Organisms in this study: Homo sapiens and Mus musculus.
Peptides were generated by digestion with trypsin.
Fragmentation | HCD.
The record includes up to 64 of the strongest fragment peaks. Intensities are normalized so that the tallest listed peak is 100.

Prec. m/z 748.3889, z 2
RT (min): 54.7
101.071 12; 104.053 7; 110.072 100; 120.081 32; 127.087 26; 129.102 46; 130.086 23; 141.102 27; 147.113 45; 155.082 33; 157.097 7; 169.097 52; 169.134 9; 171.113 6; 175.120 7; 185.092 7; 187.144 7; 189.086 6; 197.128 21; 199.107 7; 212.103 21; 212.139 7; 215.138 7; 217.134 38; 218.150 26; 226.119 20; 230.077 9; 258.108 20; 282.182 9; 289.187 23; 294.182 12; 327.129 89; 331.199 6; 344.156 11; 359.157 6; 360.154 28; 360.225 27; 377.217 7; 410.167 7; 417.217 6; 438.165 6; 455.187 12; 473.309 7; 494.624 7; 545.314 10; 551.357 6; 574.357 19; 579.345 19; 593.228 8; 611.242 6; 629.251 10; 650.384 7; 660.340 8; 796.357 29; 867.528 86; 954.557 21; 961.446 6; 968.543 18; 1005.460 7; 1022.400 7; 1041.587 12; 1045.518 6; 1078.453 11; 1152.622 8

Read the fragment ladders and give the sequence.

For the precursor at m/z 748.3889 in charge state 2+, the neutral mass is 1494.763 Da.

y ladder, read from the C-terminal end, beginning with water plus a proton (19.018):
y1 147.113: +128.095 = K
y2 218.150: +71.037 = A
y3 289.187: +71.037 = A
y4 360.225: +71.038 = A
y5 473.309: +113.084 = L/I
y6 574.357: +101.048 = T
y ion 867.528: +293.171 = a gap consistent with H + R
y ion 954.557: +87.029 = S
y ion 1041.587: +87.030 = S
Last y -> MH+ (whole peptide): 454.18 = an open gap

b ladder from the N-terminus, baseline proton = 1.007:
b2 155.082: +154.075 = a gap consistent with G + P
b3 212.103: +57.021 = G
b4 327.129: +115.026 = D
b5 455.187: +128.058 = Q
b7 629.251: +174.064 = a gap consistent with S + S

Together the steps give <gap 154.075>GDQSS<gap 293.171>TLAAAK, with each open stretch written as its mass. L stands for leucine or isoleucine, which have the same mass.

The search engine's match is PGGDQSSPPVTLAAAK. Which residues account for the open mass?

Gap 154.075 -> PG (154.074)
Gap 293.171 -> PPV (293.174)
Whole peptide: calculated 1494.768 Da, measured 1494.763.

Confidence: very strong, 99%
Fragment ions:
  101.071 imm. Q
  127.087 a2
  129.102 y1-18
  130.086 y1-17
  147.113 y1
  155.082 b2
  157.097 int. SP-28
  169.134 int. PV-28
  185.092 int. SP
  187.144 int. TL-28
  197.128 int. PV
  212.103 b3
  215.138 int. TL
  218.150 y2
  230.077 int. GGD
  289.187 y3
  294.182 int. PPV
  327.129 b4
  360.225 y4
  438.165 b5-17
  455.187 b5
  473.309 y5
  574.357 y6
  611.242 b7-18
  629.251 b7
  867.528 y9
  954.557 y10
  1005.460 b11-18
  1041.587 y11
  1152.622 y12-17